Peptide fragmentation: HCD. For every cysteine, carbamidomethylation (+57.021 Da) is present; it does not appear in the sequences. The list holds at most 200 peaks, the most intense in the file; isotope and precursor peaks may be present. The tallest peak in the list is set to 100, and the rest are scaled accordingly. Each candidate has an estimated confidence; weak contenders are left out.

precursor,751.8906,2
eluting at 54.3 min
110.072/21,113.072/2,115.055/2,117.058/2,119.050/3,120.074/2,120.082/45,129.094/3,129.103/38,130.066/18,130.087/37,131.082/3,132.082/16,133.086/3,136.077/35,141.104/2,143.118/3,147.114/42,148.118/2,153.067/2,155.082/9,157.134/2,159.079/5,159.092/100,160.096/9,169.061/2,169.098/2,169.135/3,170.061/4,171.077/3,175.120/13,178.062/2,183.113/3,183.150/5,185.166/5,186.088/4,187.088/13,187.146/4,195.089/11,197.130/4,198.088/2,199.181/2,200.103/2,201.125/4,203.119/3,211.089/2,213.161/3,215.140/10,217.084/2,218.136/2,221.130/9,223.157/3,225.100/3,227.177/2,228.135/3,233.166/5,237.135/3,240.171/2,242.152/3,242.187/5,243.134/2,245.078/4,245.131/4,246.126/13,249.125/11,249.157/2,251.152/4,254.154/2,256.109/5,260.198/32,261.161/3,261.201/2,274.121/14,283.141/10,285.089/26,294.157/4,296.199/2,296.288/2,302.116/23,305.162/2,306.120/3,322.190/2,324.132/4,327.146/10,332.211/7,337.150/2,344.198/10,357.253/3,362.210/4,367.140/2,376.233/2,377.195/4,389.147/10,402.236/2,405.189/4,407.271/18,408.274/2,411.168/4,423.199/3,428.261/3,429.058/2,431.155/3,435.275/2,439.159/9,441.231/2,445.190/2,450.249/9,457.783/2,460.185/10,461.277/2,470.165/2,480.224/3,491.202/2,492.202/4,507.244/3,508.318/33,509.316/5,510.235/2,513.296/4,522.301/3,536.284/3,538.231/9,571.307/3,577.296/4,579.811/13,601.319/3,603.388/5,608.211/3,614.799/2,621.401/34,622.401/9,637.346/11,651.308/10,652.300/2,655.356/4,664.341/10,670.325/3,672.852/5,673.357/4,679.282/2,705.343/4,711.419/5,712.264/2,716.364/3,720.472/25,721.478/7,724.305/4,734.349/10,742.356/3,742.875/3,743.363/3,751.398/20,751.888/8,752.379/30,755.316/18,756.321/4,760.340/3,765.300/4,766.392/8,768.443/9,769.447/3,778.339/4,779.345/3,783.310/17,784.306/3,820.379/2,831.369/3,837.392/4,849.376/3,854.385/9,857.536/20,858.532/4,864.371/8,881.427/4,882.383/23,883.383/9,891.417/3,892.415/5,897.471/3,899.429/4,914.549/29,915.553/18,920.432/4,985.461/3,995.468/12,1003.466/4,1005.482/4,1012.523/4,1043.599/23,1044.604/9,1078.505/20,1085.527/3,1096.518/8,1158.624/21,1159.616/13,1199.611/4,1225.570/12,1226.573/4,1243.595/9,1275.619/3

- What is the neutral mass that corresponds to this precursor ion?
  Evaluating 2 × (m/z − 1.00728) gives 1501.767 Da.

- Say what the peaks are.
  [(110.07, "immonium H"), (120.08, "immonium F"), (129.10, "y(1)-H2O+"), (130.09, "y(1)-NH3+"), (131.08, "a(2)+"), (147.11, "y(1)+"), (148.12, "y(1)+ isotope"), (159.08, "b(2)+"), (159.09, "immonium W"), (160.10, "immonium W isotope"), (185.17, "int VL-CO"), (187.15, "int LT-CO"), (195.09, "int GH"), (197.13, "int LT-H2O"), (213.16, "int VL"), (215.14, "int LT"), (217.08, "int DE-CO"), (221.13, "int TF-CO"), (233.17, "int FL-CO"), (237.14, "int HV"), (242.19, "y(2)-H2O+"), (245.08, "int DE"), (246.13, "int SW-CO"), (249.13, "int TF"), (256.11, "int SW-H2O"), (260.20, "y(2)+"), (261.16, "int FL"), (261.20, "y(2)+ isotope"), (274.12, "int SW"), (294.16, "int GHV"), (302.12, "int WD"), (324.13, "int EGH"), (327.15, "b(3)-H2O+"), (344.20, "int LTF-H2O"), (362.21, "int LTF"), (389.15, "int SWD"), (407.27, "y(3)+"), (408.27, "y(3)+ isotope"), (423.20, "int EGHV"), (439.16, "int DEGH"), (457.78, "y(8)++"), (460.19, "b(4)+"), (461.28, "int VLTF"), (508.32, "y(4)+"), (513.30, "y(9)-H2O++"), (522.30, "y(9)++"), (571.31, "y(10)-NH3++"), (579.81, "y(10)++"), (603.39, "y(5)-H2O+"), (621.40, "y(5)+"), (622.40, "y(5)+ isotope"), (664.34, "y(11)-NH3++"), (672.85, "y(11)++"), (673.36, "y(11)++ isotope"), (716.36, "y(12)++"), (720.47, "y(6)+"), (721.48, "y(6)+ isotope"), (742.88, "precursor-H2O++"), (751.89, "precursor++"), (755.32, "a(7)+"), (756.32, "a(7)+ isotope"), (765.30, "b(7)-H2O+"), (783.31, "b(7)+"), (854.39, "a(8)+"), (857.54, "y(7)+"), (858.53, "y(7)+ isotope"), (864.37, "b(8)-H2O+"), (882.38, "b(8)+"), (883.38, "b(8)+ isotope"), (914.55, "y(8)+"), (915.55, "y(8)+ isotope"), (995.47, "b(9)+"), (1043.60, "y(9)+"), (1044.60, "y(9)+ isotope"), (1078.51, "b(10)-H2O+"), (1096.52, "b(10)+"), (1158.62, "y(10)+"), (1225.57, "b(11)-H2O+"), (1226.57, "b(11)-H2O+ isotope"), (1243.60, "b(11)+")]

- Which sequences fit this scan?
  ASWDEGHVLTFLK
How sure: 0.99
Alternative assignments: nothing close

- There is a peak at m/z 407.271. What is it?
  The peak at m/z 407.271 belongs to y(3)+, i.e. the last 3 residues (FLK), charge 1+.

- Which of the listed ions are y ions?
  y1, y2, y3, y4, y5, y6, y7, y8, y9, y10, y11 and y12.